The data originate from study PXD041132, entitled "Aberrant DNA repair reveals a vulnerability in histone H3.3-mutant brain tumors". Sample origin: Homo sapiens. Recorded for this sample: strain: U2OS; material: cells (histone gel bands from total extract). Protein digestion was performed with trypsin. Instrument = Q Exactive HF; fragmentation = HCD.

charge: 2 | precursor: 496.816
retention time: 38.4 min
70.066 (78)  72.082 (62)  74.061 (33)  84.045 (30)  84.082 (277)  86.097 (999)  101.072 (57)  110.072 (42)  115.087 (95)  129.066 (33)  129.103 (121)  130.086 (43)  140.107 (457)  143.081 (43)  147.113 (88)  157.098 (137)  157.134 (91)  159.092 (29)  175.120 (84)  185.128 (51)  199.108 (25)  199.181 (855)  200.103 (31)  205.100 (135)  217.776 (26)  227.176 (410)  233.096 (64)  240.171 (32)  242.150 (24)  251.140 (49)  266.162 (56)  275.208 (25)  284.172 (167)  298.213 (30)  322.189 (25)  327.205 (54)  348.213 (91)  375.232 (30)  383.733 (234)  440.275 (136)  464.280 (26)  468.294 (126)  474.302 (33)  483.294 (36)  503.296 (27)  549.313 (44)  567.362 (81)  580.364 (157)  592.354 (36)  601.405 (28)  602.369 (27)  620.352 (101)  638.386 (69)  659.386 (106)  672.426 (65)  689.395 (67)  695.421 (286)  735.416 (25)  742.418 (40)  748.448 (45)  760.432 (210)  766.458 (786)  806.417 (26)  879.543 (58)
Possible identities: {"LLAGAVK(prop)HK": "90%"}
PTMs: propionylation on K7 | Calculated mass: 991.6179 Da | Intensity explained: 67% | Cleavages seen: 7 of 8 | From protein: PSME3-interacting protein (PSME3IP1, Q9GZU8)
Fragment ions: immonium V (72.082) | immonium K-NH3 (84.082) | immonium L/I (86.097) | internal-AG-CO (101.072) | immonium H (110.072) | internal-AG (129.066) | y_1-H2O (129.103) | y_1-NH3 (130.086) | y_1 (147.113) | internal-LA-CO (157.134) | internal-LA (185.128) | a_2 (199.181) | internal-AGA (200.103) | b_2 (227.176) | internal-LAG (242.150) | y_2-H2O (266.162) | y_2 (284.172) | b_3 (298.213) | internal-K(prop)H (322.189) | y_6^2+ (348.213) | y_7^2+ (383.733) | y_8^2+ (440.275) | y_3 (468.294) | y_4 (567.362) | y_6 (695.421) | y_7 (766.458) | y_8 (879.543)